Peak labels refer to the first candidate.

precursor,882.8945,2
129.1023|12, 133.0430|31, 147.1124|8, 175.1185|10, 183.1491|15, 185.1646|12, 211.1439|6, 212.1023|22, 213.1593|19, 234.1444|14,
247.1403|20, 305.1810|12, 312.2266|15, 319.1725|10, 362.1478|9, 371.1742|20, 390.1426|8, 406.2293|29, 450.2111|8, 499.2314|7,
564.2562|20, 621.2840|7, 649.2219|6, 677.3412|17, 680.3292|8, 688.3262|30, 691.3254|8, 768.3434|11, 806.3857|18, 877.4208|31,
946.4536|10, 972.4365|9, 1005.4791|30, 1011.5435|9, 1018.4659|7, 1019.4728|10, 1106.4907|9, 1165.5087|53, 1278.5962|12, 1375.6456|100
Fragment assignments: 175.12 [y1], 319.17 [y3], 450.21 [y4], 564.26 [y5], 677.34 [y6], 806.39 [y7], 877.42 [y8], 1005.48 [y9], 1165.51 [y10], 1278.60 [y11], 1375.65 [y12], 688.33 [y12 2+], 768.34 [y13 2+], 390.14 [b4], 212.10 [b3-H2O], 362.15 [a4], 183.15 [internal PL-CO], 211.14 [internal PL], 371.17 [internal C[+57.0215]PL], 499.23 [internal PLC[+57.0215]Q], 133.04 [immonium C(cam)]
Peptide: ASAC[+57.0215]PLC[+57.0215]QAELNMGSR (0.99)
PTMs: carbamidomethylation on C4 and carbamidomethylation on C7
Matched intensity: 68%
Bond coverage: 12 of 15
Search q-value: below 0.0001
Source protein: Protein bassoon (Bsn, O88737)
Location: 461-476

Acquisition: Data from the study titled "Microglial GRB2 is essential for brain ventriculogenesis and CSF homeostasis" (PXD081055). The sample analysed here came from Mus musculus. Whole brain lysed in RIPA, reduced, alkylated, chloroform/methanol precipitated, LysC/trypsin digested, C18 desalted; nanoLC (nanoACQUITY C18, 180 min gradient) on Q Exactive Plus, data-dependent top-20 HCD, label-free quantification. Conditions of this sample: material: whole brain; genotype: wild type (Grb2 fl/fl control). The digest was prepared with trypsin. Mass spectrometer: Q Exactive Plus. Fragmentation method: HCD.